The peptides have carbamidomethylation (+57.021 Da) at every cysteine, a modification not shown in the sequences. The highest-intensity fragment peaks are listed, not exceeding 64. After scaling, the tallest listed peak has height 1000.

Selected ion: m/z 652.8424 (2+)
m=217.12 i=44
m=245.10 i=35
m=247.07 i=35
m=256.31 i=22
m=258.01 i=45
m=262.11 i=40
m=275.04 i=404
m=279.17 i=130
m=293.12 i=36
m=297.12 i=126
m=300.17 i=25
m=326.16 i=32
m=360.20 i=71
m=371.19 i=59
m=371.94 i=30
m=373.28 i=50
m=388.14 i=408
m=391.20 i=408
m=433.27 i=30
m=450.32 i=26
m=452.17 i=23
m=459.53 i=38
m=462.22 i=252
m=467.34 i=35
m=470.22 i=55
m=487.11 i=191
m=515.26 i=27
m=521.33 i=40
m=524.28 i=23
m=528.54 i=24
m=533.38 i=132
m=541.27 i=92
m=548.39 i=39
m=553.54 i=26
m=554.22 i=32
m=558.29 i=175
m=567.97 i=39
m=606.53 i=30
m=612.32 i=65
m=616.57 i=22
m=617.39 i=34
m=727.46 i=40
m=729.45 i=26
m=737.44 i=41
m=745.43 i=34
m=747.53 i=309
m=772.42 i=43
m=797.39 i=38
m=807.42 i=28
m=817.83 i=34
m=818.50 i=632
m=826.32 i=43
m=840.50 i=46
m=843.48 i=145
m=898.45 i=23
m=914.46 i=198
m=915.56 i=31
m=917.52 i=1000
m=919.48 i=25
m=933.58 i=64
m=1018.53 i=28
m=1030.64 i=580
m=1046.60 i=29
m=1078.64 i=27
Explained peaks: a2 (247.07); b2-17 (258.01); b2 (275.04); a3 (360.20); b3-17 (371.19); y3-18 (373.28); b3 (388.14); y3 (391.20); y4 (462.22); b4-17 (470.22); b4 (487.11); y5 (533.38); b5-17 (541.27); b5 (558.29); y7-18 (729.45); y7 (747.53); b7 (772.42); y8 (818.50); b8-17 (826.32); b8 (843.48); b9 (914.46); b9+i (915.56); y9 (917.52); y10 (1030.64)
Rank 1: NCIVAVDAAPFK (very strong, 99%)
Formula: C58H93N15O17S
Share of listed intensity explained: 78%
Bonds covered: 7 of 11
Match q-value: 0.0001
Order not shown by the fragments: N1-C2, V6-D7, P10-K12

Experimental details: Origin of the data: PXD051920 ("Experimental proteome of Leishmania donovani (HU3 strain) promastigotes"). This one is from Leishmania donovani. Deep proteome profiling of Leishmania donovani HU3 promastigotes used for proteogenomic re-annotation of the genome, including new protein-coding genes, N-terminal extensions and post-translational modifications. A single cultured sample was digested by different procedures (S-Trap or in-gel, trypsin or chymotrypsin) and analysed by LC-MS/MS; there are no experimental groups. Sample conditions: strain: HU3; material: promastigote cells; time: mid-logarithmic growth phase; medium: RPMI with 10% fetal bovine serum and hemin. Enzymatic digestion was performed using trypsin. The instrument used was LTQ Orbitrap Velos. Fragment m/z values are accurate only to about 0.5.